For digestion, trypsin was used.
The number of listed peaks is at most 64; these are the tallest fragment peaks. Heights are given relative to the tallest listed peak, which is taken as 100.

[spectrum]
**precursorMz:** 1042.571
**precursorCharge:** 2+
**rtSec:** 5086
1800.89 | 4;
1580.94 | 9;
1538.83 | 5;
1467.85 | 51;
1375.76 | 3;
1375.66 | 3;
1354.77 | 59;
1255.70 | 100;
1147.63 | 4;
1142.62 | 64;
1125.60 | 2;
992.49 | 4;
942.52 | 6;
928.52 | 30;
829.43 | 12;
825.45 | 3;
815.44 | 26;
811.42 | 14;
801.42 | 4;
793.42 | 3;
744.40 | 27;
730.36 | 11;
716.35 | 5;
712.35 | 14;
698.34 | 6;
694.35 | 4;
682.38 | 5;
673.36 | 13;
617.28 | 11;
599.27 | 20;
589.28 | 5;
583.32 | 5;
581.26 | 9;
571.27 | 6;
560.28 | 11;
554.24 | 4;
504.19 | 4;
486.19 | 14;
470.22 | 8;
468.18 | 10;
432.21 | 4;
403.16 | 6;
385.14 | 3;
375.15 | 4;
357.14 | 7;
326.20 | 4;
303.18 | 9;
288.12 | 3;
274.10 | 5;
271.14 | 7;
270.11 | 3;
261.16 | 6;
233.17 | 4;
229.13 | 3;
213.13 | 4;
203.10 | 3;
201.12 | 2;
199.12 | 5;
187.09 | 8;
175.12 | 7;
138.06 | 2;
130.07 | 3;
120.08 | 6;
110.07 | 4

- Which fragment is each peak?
  y1 175.12; y2 303.18; y4 560.28; y5 673.36; y6 744.40; y7 815.44; y8 928.52; y10 1142.62; y11 1255.70; y12 1354.77; y13 1467.85; y14 1580.94; b3 274.10; b6 617.28; b7 730.36; b8 829.43; b9 942.52; y10-NH3 1125.60; b4-H2O 385.14; b6-H2O 599.27; b7-H2O 712.35; b8-H2O 811.42; a6 589.28; int(GET-H2O) 270.11; int(GET) 288.12; int(SGET) 375.15

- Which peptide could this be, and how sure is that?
  * ESGETILVLVDLAALQEQR (0.90)